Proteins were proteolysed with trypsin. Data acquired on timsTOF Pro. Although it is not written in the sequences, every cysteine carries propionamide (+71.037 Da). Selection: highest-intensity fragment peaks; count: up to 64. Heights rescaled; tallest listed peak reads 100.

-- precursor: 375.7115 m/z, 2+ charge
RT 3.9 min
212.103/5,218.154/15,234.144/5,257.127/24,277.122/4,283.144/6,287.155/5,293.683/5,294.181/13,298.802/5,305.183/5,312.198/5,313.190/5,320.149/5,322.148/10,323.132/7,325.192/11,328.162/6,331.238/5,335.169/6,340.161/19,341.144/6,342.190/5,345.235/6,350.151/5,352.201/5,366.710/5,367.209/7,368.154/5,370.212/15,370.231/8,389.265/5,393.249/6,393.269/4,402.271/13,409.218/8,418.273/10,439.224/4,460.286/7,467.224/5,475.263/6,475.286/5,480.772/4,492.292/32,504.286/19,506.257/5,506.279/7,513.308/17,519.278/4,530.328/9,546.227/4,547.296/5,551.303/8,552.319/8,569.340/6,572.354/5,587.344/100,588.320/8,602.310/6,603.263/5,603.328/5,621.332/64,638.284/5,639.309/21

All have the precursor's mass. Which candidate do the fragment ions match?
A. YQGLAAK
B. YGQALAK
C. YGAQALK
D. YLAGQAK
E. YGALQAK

B: YGQALAK. Matched b and y ion counts: 4 for A, 6 for B, 4 for C, 3 for D and 4 for E.

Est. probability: 0.98
What each peak is:
ion	m/z
y2	218.154
int GQA	257.127
y6^2+	294.181
int QAL	313.190
y3	331.238
p-18^2+	366.710
int GQAL	370.212
y4	402.271
y5-17	513.308
y5	530.328
y6	587.344